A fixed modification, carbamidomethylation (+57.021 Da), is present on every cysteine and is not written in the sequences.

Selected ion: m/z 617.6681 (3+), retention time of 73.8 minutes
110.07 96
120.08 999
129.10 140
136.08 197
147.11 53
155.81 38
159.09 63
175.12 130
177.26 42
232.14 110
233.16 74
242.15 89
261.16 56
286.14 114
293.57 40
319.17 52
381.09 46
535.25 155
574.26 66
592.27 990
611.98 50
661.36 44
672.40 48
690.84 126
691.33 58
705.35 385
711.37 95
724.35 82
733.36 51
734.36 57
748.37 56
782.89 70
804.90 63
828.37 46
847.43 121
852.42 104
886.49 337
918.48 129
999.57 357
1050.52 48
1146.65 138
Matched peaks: 175.12 = y1 +R | 232.14 = y2 +G | 319.17 = y3 +S | 535.25 = y5 +SE | 592.27 = y6 +G | 705.35 = y7 +L | 852.42 = y8 +F | 672.40 = b6 | 886.49 = b8 +VD | 999.57 = b9 +L | 1146.65 = b10 +F | 574.26 = y6-18 | 233.16 = int. LF-28 | 261.16 = int. LF | 120.08 = imm(F)
Hits:
1. KIEITSVDLFLGSESGR | 99%
Mods: none | Elemental formula: C81H135N21O28 | Error: +2.1 ppm | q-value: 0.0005 | Protein: Trafficking protein particle complex subunit 11 (Trappc11, B2RXC1) | Position in protein: 681-697 | Order not shown by the fragments: K1-S6, V7-D8, S13-E14

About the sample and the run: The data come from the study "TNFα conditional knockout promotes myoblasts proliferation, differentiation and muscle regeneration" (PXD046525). Source species: Mus musculus. Recorded for this sample: material: primary myoblasts; genotype: floxed control (Tnf flox); time: 2 days differentiation; extract: cytoplasmic protein fraction. Enzyme used for proteolysis: trypsin. Recorded with HCD fragmentation (instrument: Orbitrap Exploris 480).